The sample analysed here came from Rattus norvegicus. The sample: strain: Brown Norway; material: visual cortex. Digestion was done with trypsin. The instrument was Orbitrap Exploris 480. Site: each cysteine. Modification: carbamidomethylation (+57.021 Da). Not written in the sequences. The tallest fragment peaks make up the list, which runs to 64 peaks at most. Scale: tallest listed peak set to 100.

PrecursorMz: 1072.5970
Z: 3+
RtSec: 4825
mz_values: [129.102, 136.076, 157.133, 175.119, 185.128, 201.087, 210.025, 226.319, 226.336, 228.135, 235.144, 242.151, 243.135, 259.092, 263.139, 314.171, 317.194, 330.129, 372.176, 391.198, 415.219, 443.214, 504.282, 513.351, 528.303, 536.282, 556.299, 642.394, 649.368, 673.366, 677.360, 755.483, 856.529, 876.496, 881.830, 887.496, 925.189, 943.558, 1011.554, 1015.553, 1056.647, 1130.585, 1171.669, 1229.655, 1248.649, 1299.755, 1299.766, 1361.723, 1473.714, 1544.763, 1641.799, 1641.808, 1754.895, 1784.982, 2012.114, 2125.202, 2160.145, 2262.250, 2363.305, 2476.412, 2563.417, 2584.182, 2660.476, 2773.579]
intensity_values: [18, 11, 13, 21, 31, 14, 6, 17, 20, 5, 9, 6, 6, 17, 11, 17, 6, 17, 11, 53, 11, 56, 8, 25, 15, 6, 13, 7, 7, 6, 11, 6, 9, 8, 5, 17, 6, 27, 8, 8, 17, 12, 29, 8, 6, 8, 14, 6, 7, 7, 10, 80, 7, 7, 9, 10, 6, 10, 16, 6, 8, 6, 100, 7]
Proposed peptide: LAEELPSLTHLNLSGNNLKDISTLEPLKR, confident, 99%
Monoisotopic mass: 3214.7561 Da
Precursor mass error: +4.0 ppm
Backbone bonds with an ion: 20 of 28
Protein match: Acidic leucine-rich nuclear phosphoprotein 32 family member B (Anp32b, Q9EST6)
Species: Rattus norvegicus
Residues whose order the peaks leave open: L1-A2, N12-L13, S14-L18, P26-K28
Explained peaks: y24 2660.48, b4 443.21, b2 185.13, y10 1171.67, y8 943.56, y4 513.35, y1 175.12, internal EE 259.09, b3 314.17, y9 1056.65, internal AEE 330.13, y21 2363.31, a5 528.30, y11 1299.77, internal AE 201.09, b5 556.30, a2 157.13, internal EEL 372.18, a4 415.22, y20 2262.25, y19 2125.20, y18 2012.11, y7 856.53, y23 2563.42, internal PSLTHL 649.37, y25 2773.58, y16 1784.98, y5 642.39, internal PSLTH 536.28, y6 755.48, internal EL 243.14, y22 2476.41, b20 2160.15, internal LN 228.14
Likely also present: YVQLPADEVDTQLLQDAAR (2+, m/z 1073.05): b2 263.14, y3 317.19, b3 391.20, b4 504.28, y6 673.37, y9 1015.55, y10 1130.59, y11 1229.66, y13 1473.71, y14 1544.76, y15 1641.81, y16 1754.90